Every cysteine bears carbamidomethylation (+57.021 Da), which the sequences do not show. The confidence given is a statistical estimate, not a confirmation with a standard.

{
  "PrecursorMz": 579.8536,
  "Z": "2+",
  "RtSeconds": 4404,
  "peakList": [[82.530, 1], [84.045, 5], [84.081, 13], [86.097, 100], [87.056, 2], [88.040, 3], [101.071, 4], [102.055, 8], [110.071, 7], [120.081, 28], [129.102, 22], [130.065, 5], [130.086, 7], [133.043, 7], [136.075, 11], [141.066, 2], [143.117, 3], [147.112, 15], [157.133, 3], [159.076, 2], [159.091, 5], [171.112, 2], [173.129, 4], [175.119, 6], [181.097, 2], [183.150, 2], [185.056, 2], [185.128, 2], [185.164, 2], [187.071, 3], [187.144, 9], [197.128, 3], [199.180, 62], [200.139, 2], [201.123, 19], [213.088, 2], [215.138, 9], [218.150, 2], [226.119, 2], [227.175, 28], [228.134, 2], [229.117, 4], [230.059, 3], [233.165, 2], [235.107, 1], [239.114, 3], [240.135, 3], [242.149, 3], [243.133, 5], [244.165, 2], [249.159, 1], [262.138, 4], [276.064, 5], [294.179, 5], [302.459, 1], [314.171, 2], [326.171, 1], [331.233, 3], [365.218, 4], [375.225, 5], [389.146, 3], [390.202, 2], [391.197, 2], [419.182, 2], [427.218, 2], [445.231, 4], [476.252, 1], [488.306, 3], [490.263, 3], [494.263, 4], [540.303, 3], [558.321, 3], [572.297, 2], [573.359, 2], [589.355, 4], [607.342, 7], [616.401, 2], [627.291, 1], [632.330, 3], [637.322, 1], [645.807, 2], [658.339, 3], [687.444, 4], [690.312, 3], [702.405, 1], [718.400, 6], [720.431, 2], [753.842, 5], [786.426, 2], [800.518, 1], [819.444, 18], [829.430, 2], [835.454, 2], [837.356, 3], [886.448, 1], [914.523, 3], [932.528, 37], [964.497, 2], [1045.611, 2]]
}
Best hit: LILTETLLDK
Probability: 99%
Alternative assignments: none
PTMs: none
Calculated mass: 1157.6907 Da
Matched intensity: 62%
Bond coverage: 9 of 9
Protein: C1q-like venom protein (100115426, B8Y9E1)
Residues: 58-67
Species: Nasonia vitripennis
Precursor neutral mass: 1157.693 Da
Residues whose order the peaks leave open: none
Peak assignments:
y1: 147.112
y2: 262.138
y3: 375.225
y4: 488.306
y5: 589.355
y6: 718.400
y7: 819.444
y8: 932.528
y9: 1045.611
b2: 227.175
y1-H2O: 129.102
y1-NH3: 130.086
y8-H2O: 914.523
a2: 199.180
internal-LT-CO: 187.144
internal-LT-H2O: 197.128
internal-LD-CO: 201.123
internal-LT: 215.138
internal-LD: 229.117
internal-LTET: 445.231
E-H2O immonium: 84.045
K-NH3 immonium: 84.081
L/I immonium: 86.097
D immonium: 88.040
E immonium: 102.055

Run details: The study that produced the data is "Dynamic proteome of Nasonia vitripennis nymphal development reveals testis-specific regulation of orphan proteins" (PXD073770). This sample is of Nasonia vitripennis origin. Proteins were subjected to digestion with trypsin. Recorded on Q Exactive HF.